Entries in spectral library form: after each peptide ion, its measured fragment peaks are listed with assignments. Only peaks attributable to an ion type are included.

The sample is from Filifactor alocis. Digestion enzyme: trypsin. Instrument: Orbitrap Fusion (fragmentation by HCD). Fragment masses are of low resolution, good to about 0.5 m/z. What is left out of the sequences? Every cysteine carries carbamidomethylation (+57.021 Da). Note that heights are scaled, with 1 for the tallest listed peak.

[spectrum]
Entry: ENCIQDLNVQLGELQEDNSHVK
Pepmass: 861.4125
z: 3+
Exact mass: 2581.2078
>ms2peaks
226.02[0.27] = b2-H2O
228.04[0.21] = y2-H2O
244.10[0.28] = b2
245.98[0.20] = y2
386.07[0.60] = b3-H2O
404.14[0.31] = b3
470.31[0.15] = y4
499.15[0.16] = b4-H2O
517.16[0.15] = b4
584.28[0.22] = y5
684.68[0.16] = y12 2+
699.22[0.21] = y6
742.23[0.16] = b6-H2O
749.02[0.13] = y13 2+
798.64[0.13] = y14 2+
828.30[0.48] = y7
829.29[0.15] = y7 isotope
912.23[0.19] = y16 2+
939.27[0.13] = y8-NH3
956.38[0.42] = y8
957.37[0.13] = y8 isotope
969.66[0.33] = y17 2+
987.21[0.13] = b8
1033.59[0.55] = y18 2+
1069.36[0.40] = y9
1070.49[0.34] = y9 isotope
1086.38[0.12] = b9
1090.55[0.23] = y19 2+
1198.48[0.15] = y10
1199.64[0.11] = y10 isotope
1255.41[1.00] = y11
1256.44[0.49] = y11 isotope
1368.55[0.45] = y12
1369.56[0.28] = y12 isotope
1496.59[0.34] = y13
1497.57[0.16] = y13 isotope
Match confidence: very strong